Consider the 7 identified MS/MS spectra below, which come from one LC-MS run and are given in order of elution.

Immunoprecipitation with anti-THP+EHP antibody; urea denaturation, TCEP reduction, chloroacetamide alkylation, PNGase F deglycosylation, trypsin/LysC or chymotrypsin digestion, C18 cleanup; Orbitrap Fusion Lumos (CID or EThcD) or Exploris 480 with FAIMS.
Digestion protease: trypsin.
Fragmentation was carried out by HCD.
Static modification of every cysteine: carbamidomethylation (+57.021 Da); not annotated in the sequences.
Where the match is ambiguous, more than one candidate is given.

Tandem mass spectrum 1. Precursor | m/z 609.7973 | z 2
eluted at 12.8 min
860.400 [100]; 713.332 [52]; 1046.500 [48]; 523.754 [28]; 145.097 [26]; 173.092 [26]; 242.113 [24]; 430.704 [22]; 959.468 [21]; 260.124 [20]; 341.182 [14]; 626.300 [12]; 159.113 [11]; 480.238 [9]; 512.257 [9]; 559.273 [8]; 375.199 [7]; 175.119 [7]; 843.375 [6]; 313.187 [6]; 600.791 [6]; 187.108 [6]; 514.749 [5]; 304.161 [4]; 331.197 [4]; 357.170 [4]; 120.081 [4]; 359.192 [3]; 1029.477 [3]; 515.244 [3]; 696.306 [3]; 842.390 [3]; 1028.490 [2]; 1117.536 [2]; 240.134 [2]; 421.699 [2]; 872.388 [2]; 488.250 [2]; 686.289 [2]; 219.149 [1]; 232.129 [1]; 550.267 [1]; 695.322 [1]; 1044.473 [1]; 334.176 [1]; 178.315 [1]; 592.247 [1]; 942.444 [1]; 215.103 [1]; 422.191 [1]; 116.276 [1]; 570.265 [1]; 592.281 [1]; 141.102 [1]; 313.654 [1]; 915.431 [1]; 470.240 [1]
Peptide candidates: {"TASVFSNHAER": "almost certain, 99%"}
Ion assignments: y7 860.40, y6 713.33, y9 1046.50, y9(2+) 523.75, a2 145.10, b2 173.09, b3-H2O 242.11, y7(2+) 430.70, y8 959.47, b3 260.12, b4-H2O 341.18, y5 626.30, internal-SV-CO 159.11, y8(2+) 480.24, y4 512.26, y10(2+) 559.27, y3 375.20, y1 175.12, y7-NH3 843.38, precursor-H2O(2+) 600.79, internal-SV 187.11, y9-H2O(2+) 514.75, y2 304.16, a4 331.20, y6(2+) 357.17, imm(F) 120.08, b4 359.19, y9-NH3 1029.48, y9-NH3(2+) 515.24, y6-NH3 696.31, y7-H2O 842.39, y9-H2O 1028.49, y10 1117.54, y7-H2O(2+) 421.70, b5-H2O 488.25, a3 232.13, y10-H2O(2+) 550.27, y6-H2O 695.32, b10 1044.47, internal-SVF 334.18, y8-NH3 942.44, y7-NH3(2+) 422.19, y5(2+) 313.65, b9 915.43

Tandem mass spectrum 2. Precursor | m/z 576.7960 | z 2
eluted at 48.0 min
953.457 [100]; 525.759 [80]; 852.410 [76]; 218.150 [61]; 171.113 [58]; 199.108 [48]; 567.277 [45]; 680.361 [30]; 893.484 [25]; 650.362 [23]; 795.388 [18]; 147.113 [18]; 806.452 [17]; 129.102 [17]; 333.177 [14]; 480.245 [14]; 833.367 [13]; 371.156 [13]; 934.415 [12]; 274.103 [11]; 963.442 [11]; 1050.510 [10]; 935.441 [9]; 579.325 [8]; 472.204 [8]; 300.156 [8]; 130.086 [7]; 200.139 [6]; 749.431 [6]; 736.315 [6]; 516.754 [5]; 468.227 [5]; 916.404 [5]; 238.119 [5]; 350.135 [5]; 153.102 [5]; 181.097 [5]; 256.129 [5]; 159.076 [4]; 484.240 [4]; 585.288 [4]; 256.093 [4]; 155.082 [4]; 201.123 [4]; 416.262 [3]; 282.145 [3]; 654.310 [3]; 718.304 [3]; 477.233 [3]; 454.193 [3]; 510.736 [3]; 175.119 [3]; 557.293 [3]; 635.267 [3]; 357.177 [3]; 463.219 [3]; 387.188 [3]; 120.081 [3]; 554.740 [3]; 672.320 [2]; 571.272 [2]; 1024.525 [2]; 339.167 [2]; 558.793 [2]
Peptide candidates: {"GAMSGVAYIQR": "highly likely, 90%"}
Ion assignments: y8 893.48, y5 650.36, y7 806.45, y4 579.33, y6 749.43, y3 416.26, y1 175.12, y9 1024.53
Likely interfering peptide: TPTGDLSFDAK, 2+, precursor 576.28. Ions: y1 147.11, b2 199.11, y2 218.15, b3 300.16, y3 333.18, b4 357.18, b5 472.20, y4 480.25, y5 567.28, b6 585.29, b7 672.32, y6 680.36, y7 795.39, y8 852.41, b9 934.42, y9 953.46, y10 1050.51

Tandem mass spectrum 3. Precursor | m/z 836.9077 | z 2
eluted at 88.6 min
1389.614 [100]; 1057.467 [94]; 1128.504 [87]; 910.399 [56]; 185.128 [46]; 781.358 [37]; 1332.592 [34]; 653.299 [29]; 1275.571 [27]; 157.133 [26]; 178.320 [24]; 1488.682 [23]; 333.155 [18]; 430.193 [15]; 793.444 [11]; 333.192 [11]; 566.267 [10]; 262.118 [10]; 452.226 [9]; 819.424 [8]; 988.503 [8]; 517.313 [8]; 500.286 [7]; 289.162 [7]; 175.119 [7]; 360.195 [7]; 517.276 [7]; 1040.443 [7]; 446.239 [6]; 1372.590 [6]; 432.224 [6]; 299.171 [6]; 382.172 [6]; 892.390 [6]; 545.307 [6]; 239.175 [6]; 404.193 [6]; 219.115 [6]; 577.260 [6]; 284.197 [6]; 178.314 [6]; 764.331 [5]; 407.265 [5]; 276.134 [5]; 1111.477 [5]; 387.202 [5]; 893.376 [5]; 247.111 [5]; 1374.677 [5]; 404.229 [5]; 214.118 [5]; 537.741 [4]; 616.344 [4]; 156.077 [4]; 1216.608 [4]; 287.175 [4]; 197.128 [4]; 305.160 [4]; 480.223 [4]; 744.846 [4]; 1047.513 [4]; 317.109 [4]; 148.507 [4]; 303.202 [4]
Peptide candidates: {"ALVGGFAFEQSNYNR": "almost certain, 99%"}
Ion assignments: y12 1389.61, y8 1057.47, y9 1128.50, y7 910.40, b2 185.13, y6 781.36, y11 1332.59, y5 653.30, y10 1275.57, a2 157.13, y13 1488.68, internal-GGFA 333.16, y4 566.27, internal-GGF 262.12, y3 452.23, a6 517.31, y2 289.16, y1 175.12, y8-NH3 1040.44, y12-NH3 1372.59, y7-H2O 892.39, b6 545.31, b3 284.20, y6-NH3 764.33, internal-GFA 276.13, y9-NH3 1111.48, y7-NH3 893.38, internal-VGG 214.12, b7 616.34, y13(2+) 744.85

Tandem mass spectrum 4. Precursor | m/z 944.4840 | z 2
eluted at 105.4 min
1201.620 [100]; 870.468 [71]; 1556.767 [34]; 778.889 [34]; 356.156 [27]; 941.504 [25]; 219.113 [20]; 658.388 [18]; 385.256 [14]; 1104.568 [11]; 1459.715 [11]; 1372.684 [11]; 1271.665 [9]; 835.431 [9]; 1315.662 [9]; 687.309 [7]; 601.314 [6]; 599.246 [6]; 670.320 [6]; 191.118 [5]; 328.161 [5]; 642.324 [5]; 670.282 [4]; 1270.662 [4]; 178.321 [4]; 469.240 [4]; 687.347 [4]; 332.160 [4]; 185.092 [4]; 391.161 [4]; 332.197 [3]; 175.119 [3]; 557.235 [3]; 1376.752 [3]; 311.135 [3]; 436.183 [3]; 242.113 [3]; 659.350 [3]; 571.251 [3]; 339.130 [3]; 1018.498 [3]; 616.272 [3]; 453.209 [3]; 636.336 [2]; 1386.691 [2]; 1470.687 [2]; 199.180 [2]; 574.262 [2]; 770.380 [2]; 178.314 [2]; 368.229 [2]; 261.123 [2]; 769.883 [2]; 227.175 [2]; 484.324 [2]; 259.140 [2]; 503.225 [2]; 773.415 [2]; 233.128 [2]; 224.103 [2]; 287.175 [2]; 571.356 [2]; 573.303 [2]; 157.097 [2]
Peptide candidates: {"FALPSGNPYAPDSSVPIR": "almost certain, 99%"}
Ion assignments: y11 1201.62, y8 870.47, y15 1556.77, y15(2+) 778.89, internal-PSGN 356.16, y9 941.50, b2 219.11, y6 658.39, y3 385.26, y10 1104.57, y14 1459.72, y13 1372.68, y16(2+) 835.43, y12 1315.66, y11(2+) 601.31, b7-NH3 670.32, a2 191.12, b7 687.35, internal-PYA 332.16, internal-PS 185.09, b3 332.20, y1 175.12, internal-PSG 242.11, a7 659.35, b10 1018.50, internal-PSGNPY 616.27, internal-PSGNP 453.21, y15-NH3(2+) 770.38, y3-NH3 368.23, internal-PY 261.12, y15-H2O(2+) 769.88, y4 484.32, y7 773.42, internal-PY-CO 233.13, internal-PSG-H2O 224.10, y5 571.36, b6 573.30, internal-PS-CO 157.10

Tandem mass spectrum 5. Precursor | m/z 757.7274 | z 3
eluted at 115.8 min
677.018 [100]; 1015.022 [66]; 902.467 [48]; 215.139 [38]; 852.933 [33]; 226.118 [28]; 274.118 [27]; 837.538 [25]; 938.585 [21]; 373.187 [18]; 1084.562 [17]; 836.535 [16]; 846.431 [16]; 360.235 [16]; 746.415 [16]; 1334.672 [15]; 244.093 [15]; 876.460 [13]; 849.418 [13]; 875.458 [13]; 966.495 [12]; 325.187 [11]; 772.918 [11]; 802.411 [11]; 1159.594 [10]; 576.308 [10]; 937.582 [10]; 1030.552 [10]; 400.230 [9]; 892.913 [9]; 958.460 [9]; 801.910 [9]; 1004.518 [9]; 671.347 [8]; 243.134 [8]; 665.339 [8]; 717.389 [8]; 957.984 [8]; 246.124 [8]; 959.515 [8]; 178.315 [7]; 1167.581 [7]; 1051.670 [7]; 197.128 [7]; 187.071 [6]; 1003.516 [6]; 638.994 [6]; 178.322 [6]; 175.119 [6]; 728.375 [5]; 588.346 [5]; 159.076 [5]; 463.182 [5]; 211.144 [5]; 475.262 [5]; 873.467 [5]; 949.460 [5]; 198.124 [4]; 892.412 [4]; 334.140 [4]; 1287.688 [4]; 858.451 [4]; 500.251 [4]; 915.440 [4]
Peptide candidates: {"EIPQVCGSLKEALEELDKGR": "almost certain, 99%"}
Ion assignments: y18(3+) 677.02, y18(2+) 1015.02, y16(2+) 902.47, a2 215.14, y15(2+) 852.93, y7 846.43, y3 360.24, y17(2+) 966.50, internal-PQV 325.19, y14(2+) 772.92, y10 1159.59, y9 1030.55, b2 243.13, y6 717.39, y17-NH3(2+) 957.98, y8 959.52, y1 175.12, y5 588.35, y4 475.26, y11 1287.69
Likely interfering peptide: SWVLPSSESEYQEGINSLSR, 3+, precursor 756.70. Ions: b2 274.12, b3 373.19, y5 576.31, y7 746.42, y8 875.46, y9 1003.52

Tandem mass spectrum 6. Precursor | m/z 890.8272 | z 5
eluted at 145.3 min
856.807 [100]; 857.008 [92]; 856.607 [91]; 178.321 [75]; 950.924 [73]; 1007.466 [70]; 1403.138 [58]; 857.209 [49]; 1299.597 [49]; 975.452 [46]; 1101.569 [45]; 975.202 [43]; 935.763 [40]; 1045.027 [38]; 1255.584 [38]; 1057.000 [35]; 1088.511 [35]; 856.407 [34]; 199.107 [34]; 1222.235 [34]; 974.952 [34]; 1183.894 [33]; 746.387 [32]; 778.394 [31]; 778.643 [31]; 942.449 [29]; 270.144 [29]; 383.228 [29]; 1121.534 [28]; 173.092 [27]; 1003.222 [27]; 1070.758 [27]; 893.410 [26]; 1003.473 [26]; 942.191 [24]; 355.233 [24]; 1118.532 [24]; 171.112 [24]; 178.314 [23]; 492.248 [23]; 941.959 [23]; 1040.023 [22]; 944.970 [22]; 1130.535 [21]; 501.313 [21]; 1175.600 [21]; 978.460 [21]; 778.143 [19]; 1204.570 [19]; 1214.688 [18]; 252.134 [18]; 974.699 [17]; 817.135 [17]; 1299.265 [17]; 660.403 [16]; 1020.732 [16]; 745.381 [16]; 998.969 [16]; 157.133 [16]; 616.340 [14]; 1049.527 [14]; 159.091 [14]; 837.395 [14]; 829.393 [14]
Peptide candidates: {"TAPTAIMTDWVTTQKPADDFFVLDECELRDTHEDGGIVR": "highly likely, 90%"}
Ion assignments: y37(5+) M+2 856.81, y37(5+) M+3 857.01, y37(5+) M+1 856.61, y16(2+) 950.92, y17(2+) 1007.47, y24(2+) 1403.14, y33(3+) M+1 1299.60, y24(3+) 935.76, y32(3+) 1255.58, y18(2+) 1057.00, b10 1088.51, y37(5+) 856.41, b3 270.14, internal-PTAI 383.23, y29(3+) 1121.53, b2 173.09, y15(2+) 893.41, y9(2+) 492.25, y19(2+) 1130.54, y5 501.31, y25(3+) 978.46, b3-H2O 252.13, y33(3+) 1299.27, y7 745.38, y6 616.34, imm(W) 159.09

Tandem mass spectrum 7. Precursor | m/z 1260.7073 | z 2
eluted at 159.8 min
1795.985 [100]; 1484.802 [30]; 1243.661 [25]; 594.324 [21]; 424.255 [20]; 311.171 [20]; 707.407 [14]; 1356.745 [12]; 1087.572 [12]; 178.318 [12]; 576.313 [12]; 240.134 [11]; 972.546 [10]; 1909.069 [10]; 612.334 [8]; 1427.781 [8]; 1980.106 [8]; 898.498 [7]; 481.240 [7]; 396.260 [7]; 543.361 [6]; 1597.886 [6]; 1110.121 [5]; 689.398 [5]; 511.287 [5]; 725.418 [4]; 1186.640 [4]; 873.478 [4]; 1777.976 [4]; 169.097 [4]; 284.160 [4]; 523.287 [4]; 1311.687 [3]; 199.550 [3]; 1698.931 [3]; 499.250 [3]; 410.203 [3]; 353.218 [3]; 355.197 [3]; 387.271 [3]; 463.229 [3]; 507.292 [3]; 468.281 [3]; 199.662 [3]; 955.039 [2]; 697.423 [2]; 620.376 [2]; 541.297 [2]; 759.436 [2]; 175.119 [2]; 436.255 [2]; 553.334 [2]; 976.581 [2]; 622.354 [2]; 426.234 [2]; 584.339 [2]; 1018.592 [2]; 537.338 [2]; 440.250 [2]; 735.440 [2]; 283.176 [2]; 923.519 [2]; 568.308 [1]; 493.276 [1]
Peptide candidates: {"STIPAAALPTLGALGVDVNSEGVLVR": "almost certain, 99%"}
Ion assignments: y18 1795.99, y15 1484.80, y12 1243.66, b7-H2O 594.32, internal-PAAAL 424.26, internal-PAAA 311.17, b8-H2O 707.41, y13 1356.75, y10 1087.57, internal-PAA 240.13, y9 972.55, y19 1909.07, b7 612.33, y14 1427.78, y20 1980.11, y18(2+) 898.50, y5 543.36, y16 1597.89, y23(2+) 1110.12, b8 725.42, y11 1186.64, y8 873.48, y18-H2O 1777.98, internal-PA 169.10, b3-H2O 284.16, b6-H2O 523.29, y17 1698.93, internal-IPAA 353.22, y3 387.27, y19(2+) 955.04, a8 697.42, b6 541.30, y7 759.44, y1 175.12, internal-PTLGAL 553.33, a7 584.34, b11-H2O 1018.59, internal-PTLGA 440.25, b10 923.52